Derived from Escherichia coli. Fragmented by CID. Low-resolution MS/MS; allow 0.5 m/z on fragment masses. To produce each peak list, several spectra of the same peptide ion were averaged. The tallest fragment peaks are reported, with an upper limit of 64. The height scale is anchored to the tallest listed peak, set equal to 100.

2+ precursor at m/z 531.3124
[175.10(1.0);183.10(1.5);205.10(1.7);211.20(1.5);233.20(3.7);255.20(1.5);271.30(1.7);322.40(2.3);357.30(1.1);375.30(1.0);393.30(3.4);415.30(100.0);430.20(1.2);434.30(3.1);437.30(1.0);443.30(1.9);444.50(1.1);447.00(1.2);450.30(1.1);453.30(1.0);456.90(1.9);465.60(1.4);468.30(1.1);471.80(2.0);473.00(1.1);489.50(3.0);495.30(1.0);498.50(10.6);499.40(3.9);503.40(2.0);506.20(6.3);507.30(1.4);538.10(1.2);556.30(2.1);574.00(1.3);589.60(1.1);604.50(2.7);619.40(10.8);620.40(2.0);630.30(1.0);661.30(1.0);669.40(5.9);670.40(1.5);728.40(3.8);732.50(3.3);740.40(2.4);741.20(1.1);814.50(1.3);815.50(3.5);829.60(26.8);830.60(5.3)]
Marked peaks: 322.40 y2 +FR; 393.30 y3 +A; 506.20 y4 +L; 619.40 y5 +I; 732.50 y6 +I; 829.60 y7 +P; 415.30 y7++; 233.20 b2 +MT; 556.30 b5 +PII; 669.40 b6 +L; 740.40 b7 +A; 507.30 y4 13C; 620.40 y5 13C; 670.40 b6 13C; 830.60 y7 13C
Call: MTPIILAFR
Chance of being right: 0.99
Formula: C50H84N12O11S | Bonds covered: 6 of 8 | Protein: Probable cyclic di-GMP phosphodiesterase PdeC (pdeC, P32701) | Taxon: Escherichia coli | Residues whose order the peaks leave open: M1-T2, F8-R9